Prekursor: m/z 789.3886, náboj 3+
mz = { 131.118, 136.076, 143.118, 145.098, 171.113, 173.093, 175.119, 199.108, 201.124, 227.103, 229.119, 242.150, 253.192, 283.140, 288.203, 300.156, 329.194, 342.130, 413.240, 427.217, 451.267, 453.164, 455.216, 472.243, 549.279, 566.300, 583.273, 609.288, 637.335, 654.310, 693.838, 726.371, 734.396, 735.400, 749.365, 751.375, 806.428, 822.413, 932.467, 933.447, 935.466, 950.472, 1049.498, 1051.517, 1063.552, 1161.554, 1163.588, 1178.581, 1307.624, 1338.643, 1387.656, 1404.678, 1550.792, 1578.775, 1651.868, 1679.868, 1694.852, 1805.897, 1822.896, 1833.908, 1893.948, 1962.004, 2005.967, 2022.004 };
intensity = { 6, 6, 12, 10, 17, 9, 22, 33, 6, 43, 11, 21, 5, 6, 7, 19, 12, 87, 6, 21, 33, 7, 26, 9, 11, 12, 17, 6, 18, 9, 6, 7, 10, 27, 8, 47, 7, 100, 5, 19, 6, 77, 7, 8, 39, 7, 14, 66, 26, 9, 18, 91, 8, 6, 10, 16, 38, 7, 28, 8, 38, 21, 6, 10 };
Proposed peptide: unassigned

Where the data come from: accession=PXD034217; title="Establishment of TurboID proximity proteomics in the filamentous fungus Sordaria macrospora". The sample under study is from Sordaria macrospora. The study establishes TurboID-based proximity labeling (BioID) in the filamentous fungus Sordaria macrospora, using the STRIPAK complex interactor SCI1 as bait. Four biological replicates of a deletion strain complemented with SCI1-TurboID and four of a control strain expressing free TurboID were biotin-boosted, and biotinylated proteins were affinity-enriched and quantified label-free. Recorded for this sample: material: mycelium; medium: Sordaria Westergaard's medium with 50 nM biotin and 40 mg/L arginine; time: 4 days growth; treatment: biotin boost 10 µM, 30 min; extract: biotin affinity purification (Strep-Tactin). The protease used was trypsin. Run on Q Exactive HF. The software merged each recognised isotope cluster into one peak at charge 1.